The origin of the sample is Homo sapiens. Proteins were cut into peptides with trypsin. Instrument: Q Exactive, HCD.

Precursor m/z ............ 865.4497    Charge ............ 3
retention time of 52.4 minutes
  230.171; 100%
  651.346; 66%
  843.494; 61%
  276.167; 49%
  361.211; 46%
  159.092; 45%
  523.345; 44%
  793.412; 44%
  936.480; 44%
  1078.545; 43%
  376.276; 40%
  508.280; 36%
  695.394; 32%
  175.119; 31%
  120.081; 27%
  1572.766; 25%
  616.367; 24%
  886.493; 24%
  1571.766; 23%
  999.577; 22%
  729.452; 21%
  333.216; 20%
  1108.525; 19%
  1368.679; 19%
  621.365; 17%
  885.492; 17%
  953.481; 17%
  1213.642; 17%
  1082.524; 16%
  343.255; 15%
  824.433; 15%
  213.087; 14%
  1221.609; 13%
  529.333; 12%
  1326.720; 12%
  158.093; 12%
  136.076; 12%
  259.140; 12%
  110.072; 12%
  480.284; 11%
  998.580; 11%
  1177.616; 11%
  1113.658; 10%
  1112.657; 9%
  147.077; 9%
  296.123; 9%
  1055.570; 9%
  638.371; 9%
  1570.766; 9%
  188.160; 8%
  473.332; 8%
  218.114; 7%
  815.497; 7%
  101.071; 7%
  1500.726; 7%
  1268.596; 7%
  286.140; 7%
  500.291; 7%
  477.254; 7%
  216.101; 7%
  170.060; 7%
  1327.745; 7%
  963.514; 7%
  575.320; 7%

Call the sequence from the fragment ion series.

For the precursor at m/z 865.4497 in charge state 3+, the neutral mass is 2593.327 Da.

The y series is read from the C-terminus and starts from water plus a proton (19.018):
y1 376.276: +357.258 = K(+229.16)
y2 523.345: +147.069 = F
y3 638.371: +115.026 = D
y4 695.394: +57.023 = G
y5 824.433: +129.039 = E
y6 953.481: +129.048 = E
y7 1082.524: +129.043 = E
y8 1268.596: +186.072 = W
The last y ion falls 1325.74 short of MH+, which corresponds to a gap (residues unknown)

b series | from N-terminus | start H+ (1.007):
b1 343.255: +342.248 = L/I with the terminal +229.16
b2 529.333: +186.078 = W
b3 616.367: +87.034 = S
b4 729.452: +113.085 = L/I
b5 843.494: +114.042 = N
b7 1055.570: +212.076 = tentatively D + P, order unknown
b9 1213.642: +158.072 = tentatively A + S, or G + T, order unknown
b10 1326.720: +113.078 = L/I

Partial sequence: [+229.1629]-LWSLN<212.076><158.072>LWEEEGDFK[+229.1629]. Read L as L or I.

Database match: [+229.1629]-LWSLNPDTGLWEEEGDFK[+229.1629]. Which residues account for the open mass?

- PD: calculated 212.080, observed 212.076
- TG: calculated 158.069, observed 158.072
Its calculated mass is 2593.311 Da, and the precursor gives 2593.327.

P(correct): 0.99
Fragment annotation: 120.081 (immonium F); 159.092 (immonium W); 230.171 (intact tag); 343.255 (b1); 376.276 (y1); 523.345 (y2); 529.333 (b2); 616.367 (b3); 638.371 (y3); 695.394 (y4); 729.452 (b4); 815.497 (a5); 824.433 (y5); 843.494 (b5); 953.481 (y6); 1055.570 (b7); 1082.524 (y7); 1213.642 (b9); 1268.596 (y8); 1326.720 (b10)